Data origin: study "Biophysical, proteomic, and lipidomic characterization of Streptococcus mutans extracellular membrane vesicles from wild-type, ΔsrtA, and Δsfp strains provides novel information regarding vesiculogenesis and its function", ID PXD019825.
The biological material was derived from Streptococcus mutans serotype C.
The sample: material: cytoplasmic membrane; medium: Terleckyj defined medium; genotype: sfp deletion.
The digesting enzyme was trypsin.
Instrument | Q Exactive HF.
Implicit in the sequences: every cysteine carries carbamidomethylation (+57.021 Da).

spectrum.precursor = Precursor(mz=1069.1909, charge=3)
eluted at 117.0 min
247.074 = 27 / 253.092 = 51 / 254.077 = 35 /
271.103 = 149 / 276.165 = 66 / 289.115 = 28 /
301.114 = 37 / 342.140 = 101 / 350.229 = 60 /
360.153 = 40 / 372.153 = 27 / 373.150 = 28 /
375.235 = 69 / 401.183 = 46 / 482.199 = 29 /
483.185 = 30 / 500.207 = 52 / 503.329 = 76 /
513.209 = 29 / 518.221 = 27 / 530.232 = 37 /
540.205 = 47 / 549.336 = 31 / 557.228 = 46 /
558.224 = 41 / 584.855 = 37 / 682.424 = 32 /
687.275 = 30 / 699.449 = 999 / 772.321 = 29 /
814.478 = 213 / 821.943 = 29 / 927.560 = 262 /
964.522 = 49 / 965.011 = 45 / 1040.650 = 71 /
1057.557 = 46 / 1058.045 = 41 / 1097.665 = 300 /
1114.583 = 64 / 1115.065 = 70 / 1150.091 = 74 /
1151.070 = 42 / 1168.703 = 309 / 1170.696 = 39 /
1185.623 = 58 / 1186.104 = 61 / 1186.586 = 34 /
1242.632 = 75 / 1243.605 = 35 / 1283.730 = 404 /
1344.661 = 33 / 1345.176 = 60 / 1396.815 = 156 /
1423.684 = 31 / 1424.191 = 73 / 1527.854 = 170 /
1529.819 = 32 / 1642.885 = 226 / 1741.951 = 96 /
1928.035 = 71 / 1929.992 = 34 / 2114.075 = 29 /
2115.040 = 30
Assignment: NSSAGTGFNAANGEWVDMIDAGIIDPVKVTR (near certain)
Modified residues: none | Elemental formula: C138H217N39O47S | Precursor mass error: -0.0 ppm | Protein: Chaperonin GroEL (groEL, Q8CWW6) | Location: 468-498 | Precursor neutral mass: 3204.551 Da
Marked peaks: [(247.074, "internal DM"), (271.103, "b3-18"), (276.165, "y2"), (289.115, "b3"), (301.114, "internal NGE"), (342.140, "b4-18"), (350.229, "y6(2+)"), (360.153, "b4"), (372.153, "internal ANGE"), (373.150, "internal GEW"), (375.235, "y3"), (401.183, "internal WVD"), (500.207, "b6-18"), (503.329, "y4"), (518.221, "b6"), (549.336, "y10(2+)"), (557.228, "b7-18"), (584.855, "y11(2+)"), (682.424, "y6-17"), (699.449, "y6"), (814.478, "y7"), (821.943, "y15(2+)"), (927.560, "y8"), (964.522, "y17(2+)"), (1040.650, "y9"), (1057.557, "y19(2+)"), (1097.665, "y10"), (1114.583, "y20(2+)"), (1150.091, "y21(2+)"), (1168.703, "y11"), (1242.632, "y23(2+)"), (1283.730, "y12"), (1344.661, "y25(2+)"), (1396.815, "y13"), (1527.854, "y14"), (1642.885, "y15"), (1741.951, "y16"), (1928.035, "y17"), (2114.075, "y19")]